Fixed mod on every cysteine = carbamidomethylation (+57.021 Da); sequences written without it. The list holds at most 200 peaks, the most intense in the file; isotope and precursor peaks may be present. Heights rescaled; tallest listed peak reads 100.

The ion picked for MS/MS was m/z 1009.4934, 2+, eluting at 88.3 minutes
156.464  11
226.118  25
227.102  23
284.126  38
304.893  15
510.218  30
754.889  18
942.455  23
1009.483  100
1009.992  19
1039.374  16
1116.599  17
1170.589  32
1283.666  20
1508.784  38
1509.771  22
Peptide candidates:
  PGEPEPQILDFQTQQYK | fairly confident, 90%
PTMs: none
Molecular formula: C91H136N22O30
Monoisotopic mass: 2016.9793 Da
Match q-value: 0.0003
Species: Homo sapiens
Precursor neutral mass: 2016.972 Da
Annotation: 284.126 b3 | 1508.784 y12 | 1170.589 y9 | 510.218 b5 | 226.118 internal PQ | 942.455 y7 | 227.102 internal EP | 1283.666 y10 | 754.889 y12^2

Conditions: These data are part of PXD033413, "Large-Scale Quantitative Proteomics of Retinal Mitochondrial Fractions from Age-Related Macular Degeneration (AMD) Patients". The sample comes from Homo sapiens. The sample: material: retinal pigment epithelium, organelle-enriched fraction; clinical group: no AMD (Minnesota Grading System stage 1). The protein sample was treated with trypsin for digestion. The experiment used Orbitrap Fusion Lumos as its mass spectrometer.